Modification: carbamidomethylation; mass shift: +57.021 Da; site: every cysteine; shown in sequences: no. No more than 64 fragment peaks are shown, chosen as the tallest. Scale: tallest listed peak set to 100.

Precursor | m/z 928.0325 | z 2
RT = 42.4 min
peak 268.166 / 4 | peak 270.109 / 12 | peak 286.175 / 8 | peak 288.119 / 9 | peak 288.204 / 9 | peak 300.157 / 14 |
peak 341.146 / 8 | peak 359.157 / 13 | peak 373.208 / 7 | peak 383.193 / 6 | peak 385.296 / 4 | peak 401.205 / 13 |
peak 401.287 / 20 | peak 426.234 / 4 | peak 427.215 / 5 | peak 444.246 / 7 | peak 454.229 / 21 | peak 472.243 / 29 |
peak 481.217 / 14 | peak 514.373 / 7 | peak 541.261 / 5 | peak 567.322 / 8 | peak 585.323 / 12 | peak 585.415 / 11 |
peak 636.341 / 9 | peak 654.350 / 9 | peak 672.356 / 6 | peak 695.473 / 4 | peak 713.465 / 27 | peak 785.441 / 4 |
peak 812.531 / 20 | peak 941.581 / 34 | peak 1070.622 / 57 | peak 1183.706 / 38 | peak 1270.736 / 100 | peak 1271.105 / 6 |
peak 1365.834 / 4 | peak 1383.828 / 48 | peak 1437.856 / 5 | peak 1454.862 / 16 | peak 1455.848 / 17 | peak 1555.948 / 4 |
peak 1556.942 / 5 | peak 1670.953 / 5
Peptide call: LADTALSLEEVQALILR - 0.50; else LADTALSLEEVQAIILR - 0.50
Precursor neutral mass: 1854.050 Da
Peak labels under the best match:
| m/z | ion |
|---|---|
| 268.166 | internal TAL-H2O |
| 270.109 | internal ADT-H2O |
| 286.175 | internal TAL |
| 288.119 | internal ADT |
| 288.204 | y2 |
| 300.157 | b3 |
| 359.157 | internal ADTA |
| 373.208 | a4 |
| 383.193 | b4-H2O |
| 401.205 | b4 |
| 401.287 | y3 |
| 444.246 | a5 |
| 454.229 | b5-H2O |
| 472.243 | b5 |
| 514.373 | y4 |
| 567.322 | b6-H2O |
| 585.323 | b6 |
| 585.415 | y5 |
| 654.350 | b7-H2O |
| 672.356 | b7 |
| 713.465 | y6 |
| 785.441 | b8 |
| 812.531 | y7 |
| 941.581 | y8 |
| 1070.622 | y9 |
| 1183.706 | y10 |
| 1270.736 | y11 |
| 1365.834 | y12-H2O |
| 1383.828 | y12 |
| 1437.856 | y13-NH3 |
| 1454.862 | y13 |
| 1670.953 | y15 |

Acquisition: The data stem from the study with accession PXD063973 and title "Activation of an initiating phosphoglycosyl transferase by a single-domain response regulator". In terms of species, the sample is from Myxococcus xanthus DK 1622. Recorded for this sample: strain: DK1622 background; material: cells. Proteolytic enzyme: trypsin. MS2 spectra: HCD, acquired on Orbitrap Exploris 480.